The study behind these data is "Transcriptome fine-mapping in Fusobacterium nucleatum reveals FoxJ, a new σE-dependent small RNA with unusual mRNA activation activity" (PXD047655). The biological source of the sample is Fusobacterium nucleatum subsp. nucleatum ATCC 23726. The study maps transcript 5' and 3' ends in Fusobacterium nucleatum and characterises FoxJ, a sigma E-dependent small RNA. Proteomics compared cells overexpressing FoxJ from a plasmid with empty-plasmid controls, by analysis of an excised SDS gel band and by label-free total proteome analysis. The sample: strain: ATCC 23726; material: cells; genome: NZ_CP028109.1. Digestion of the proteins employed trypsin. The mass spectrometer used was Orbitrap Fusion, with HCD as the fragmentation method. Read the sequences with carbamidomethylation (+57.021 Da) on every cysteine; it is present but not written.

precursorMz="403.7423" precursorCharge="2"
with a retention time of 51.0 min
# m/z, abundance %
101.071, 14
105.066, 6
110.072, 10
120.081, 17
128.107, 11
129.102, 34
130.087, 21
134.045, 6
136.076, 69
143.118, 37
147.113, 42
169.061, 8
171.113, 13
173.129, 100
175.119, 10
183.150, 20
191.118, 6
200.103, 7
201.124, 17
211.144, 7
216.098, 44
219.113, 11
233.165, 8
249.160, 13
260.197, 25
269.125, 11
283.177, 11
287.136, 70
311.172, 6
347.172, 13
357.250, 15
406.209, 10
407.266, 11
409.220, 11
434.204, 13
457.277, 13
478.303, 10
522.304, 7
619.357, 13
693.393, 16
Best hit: ISQAFIK
Chance of being right: 0.99
Elemental formula: C38H63N9O10 | Calculated mass: 805.4698 Da | Mass error: +0.3 ppm | Backbone bonds with an ion: 6 of 6 | From protein: Septum site-determining protein MinD (minD, D5RC51) | Protein's organism: Fusobacterium nucleatum
What each peak is: a2 173.129, internal-SQA 287.136, y1 147.113, y1-H2O 129.102, y2 260.197, y1-NH3 130.087, imm(F) 120.081, b2 201.124, y6 693.393, imm(Q) 101.071, internal-SQAF 434.204, internal-QAF 347.172, internal-SQA-H2O 269.125, y3 407.266, y4 478.303, b3-H2O 311.172